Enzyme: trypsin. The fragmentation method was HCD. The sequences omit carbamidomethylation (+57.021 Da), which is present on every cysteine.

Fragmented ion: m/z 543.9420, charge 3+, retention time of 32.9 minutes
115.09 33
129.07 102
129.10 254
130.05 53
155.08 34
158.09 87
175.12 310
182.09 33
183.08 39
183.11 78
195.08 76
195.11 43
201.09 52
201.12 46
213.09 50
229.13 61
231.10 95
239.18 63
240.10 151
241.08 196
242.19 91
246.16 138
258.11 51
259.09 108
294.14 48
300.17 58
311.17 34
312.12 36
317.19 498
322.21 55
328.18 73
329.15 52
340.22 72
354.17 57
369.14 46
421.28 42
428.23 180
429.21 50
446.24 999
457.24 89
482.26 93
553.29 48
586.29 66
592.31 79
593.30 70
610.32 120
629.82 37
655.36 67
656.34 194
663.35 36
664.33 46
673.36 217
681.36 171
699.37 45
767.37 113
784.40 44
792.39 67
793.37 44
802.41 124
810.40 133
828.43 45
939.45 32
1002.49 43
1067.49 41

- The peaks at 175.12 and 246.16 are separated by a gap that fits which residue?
  For a gap of 71.04, the match is alanine (A), with residue mass 71.04.

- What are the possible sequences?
  * EELKQAEEQVEAAR (confidence 99%)

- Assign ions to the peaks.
  - 175.12: y1
- 246.16: y2
- 317.19: y3
- 446.24: y4
- 673.36: y6
- 802.41: y7
- 1002.49: y9
- 629.82: y11 2+
- 259.09: b2
- 699.37: b6
- 158.09: y1-NH3
- 229.13: y2-NH3
- 300.17: y3-NH3
- 428.23: y4-H2O
- 429.21: y4-NH3
- 655.36: y6-H2O
- 656.34: y6-NH3
- 328.18: y6-H2O 2+
- 784.40: y7-H2O
- 241.08: b2-H2O
- 354.17: b3-H2O
- 482.26: b4-H2O
- 610.32: b5-H2O
- 681.36: b6-H2O
- 810.40: b7-H2O
- 939.45: b8-H2O
- 1067.49: b9-H2O
- 231.10: a2
- 183.08: AE-H2O internal
- 201.09: AE internal
- 240.10: EQ-H2O internal
- 242.19: LK internal
- 258.11: EQ internal
- 329.15: QAE internal
- 457.24: KQAE internal

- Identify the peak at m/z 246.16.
  m/z 246.16 = y2; the last 2 residues (AR), charge 1+.

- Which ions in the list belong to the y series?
  y1, y2, y3, y4, y6, y7, y9 and y11.